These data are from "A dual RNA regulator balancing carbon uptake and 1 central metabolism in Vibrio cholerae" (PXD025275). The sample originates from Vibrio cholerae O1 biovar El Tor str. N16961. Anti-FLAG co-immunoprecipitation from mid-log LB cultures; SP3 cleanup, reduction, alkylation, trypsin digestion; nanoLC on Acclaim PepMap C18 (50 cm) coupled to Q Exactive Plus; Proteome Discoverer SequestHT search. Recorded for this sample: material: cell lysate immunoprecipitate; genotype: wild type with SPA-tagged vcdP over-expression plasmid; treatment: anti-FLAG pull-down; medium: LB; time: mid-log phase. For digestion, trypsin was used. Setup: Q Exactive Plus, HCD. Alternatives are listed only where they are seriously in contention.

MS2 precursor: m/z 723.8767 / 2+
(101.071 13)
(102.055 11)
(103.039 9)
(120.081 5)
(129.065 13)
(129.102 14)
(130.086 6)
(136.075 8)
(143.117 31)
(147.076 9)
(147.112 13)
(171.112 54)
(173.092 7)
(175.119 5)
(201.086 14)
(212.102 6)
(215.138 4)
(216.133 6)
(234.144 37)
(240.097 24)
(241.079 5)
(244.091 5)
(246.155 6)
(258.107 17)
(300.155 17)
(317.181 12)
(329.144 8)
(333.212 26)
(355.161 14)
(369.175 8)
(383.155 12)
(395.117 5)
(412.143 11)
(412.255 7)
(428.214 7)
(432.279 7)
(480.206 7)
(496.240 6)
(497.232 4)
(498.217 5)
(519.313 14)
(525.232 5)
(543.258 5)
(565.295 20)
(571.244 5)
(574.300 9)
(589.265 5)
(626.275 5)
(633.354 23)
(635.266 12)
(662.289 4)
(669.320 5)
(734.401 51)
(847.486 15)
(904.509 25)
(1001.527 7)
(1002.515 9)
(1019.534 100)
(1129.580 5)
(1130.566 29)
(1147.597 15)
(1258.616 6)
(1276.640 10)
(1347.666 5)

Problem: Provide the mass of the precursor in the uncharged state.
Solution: 1445.739 Da. Working: subtract the proton mass 1.00728 from the m/z, then multiply by 2.

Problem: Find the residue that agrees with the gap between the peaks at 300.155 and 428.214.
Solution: Spacing 128.059 -> glutamine (Q), residue mass 128.059.

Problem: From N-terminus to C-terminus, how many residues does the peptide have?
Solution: 14 residues.

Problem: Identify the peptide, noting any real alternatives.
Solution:
- VAEQN(deam)GLTNSVVSK, almost certain

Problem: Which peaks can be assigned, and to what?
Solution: 147.11 (y1); 234.14 (y2); 333.21 (y3); 432.28 (y4); 519.31 (y5); 633.35 (y6); 734.40 (y7); 847.49 (y8); 904.51 (y9); 1019.53 (y10); 1147.60 (y11); 574.30 (y11++); 1276.64 (y12); 1347.67 (y13); 171.11 (b2); 300.16 (b3); 428.21 (b4); 129.10 (y1-H2O); 130.09 (y1-NH3); 216.13 (y2-H2O); 1001.53 (y10-H2O); 1002.52 (y10-NH3); 1129.58 (y11-H2O); 1130.57 (y11-NH3); 565.30 (y11-H2O++); 1258.62 (y12-H2O); 525.23 (b5-H2O); 143.12 (a2); 173.09 (int(AE-CO)); 201.09 (int(AE)); 215.14 (int(LT)); 240.10 (int(EQ-H2O)); 244.09 (int(QN(deam))); 258.11 (int(EQ)); 329.14 (int(AEQ)); 101.07 (imm(Q)); 102.06 (imm(E))

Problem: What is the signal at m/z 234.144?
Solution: m/z: 234.144 | Ion: y2 | Description: the last 2 residues (SK), charge 1+

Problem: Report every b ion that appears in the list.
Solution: b2, b3 and b4.